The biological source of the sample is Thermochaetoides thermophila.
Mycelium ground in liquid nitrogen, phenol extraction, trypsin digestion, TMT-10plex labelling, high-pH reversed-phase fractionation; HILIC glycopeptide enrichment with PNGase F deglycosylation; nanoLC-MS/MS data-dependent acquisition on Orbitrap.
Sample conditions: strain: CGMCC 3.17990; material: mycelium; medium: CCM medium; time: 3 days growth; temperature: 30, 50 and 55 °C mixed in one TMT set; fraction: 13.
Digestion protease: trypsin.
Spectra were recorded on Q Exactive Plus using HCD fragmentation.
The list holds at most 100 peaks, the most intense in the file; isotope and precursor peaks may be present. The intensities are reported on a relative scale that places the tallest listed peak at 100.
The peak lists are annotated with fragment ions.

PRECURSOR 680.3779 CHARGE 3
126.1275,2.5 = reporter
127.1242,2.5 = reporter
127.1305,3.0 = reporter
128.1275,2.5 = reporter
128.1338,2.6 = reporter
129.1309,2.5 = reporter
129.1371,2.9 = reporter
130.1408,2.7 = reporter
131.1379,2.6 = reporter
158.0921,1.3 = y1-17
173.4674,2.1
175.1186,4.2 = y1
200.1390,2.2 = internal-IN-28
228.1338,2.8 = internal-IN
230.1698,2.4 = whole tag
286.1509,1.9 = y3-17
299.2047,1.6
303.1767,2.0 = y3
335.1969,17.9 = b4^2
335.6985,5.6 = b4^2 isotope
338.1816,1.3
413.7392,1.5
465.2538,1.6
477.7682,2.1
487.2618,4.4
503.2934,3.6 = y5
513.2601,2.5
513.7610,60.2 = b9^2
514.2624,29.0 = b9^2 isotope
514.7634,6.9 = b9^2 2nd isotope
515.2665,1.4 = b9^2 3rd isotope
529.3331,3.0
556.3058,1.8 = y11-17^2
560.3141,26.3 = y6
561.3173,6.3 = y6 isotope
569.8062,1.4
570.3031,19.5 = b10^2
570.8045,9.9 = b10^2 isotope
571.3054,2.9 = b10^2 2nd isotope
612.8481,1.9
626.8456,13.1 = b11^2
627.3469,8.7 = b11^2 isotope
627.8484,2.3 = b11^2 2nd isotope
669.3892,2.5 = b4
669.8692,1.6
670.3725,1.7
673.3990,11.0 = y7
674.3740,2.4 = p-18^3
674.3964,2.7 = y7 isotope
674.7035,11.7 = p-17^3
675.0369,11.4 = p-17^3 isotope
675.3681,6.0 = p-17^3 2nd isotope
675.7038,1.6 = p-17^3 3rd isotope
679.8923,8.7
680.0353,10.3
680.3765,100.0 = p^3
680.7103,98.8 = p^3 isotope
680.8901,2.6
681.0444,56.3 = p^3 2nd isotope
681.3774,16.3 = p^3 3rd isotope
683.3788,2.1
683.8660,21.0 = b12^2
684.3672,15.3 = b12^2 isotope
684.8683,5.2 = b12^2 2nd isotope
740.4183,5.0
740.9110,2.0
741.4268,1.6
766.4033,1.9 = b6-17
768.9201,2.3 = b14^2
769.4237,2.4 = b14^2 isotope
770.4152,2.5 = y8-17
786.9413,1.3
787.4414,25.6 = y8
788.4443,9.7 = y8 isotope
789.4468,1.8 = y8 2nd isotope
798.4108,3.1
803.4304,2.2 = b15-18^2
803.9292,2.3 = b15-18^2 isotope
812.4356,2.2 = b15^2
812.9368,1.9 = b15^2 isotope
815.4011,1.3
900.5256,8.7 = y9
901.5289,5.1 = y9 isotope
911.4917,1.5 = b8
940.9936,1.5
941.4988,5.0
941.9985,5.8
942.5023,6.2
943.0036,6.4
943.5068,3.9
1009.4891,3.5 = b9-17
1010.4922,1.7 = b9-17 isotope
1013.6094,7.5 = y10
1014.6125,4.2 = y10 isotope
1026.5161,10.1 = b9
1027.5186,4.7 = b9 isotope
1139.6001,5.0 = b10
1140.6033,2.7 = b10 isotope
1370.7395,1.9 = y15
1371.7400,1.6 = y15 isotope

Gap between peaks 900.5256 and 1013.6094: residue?
A gap of 113.0838 fits leucine or isoleucine (L/I), residue mass 113.0841.

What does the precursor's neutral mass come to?
The value is 2038.112 Da, the product of (m/z − 1.00728) and 3.

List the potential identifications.
[TMT6plex]-ARPDGGAGDIINIGSIAGR (0.99)

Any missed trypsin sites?
The peptide contains none.

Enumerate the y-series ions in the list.
y1, y3, y5, y6, y7, y8, y9, y10 and y15.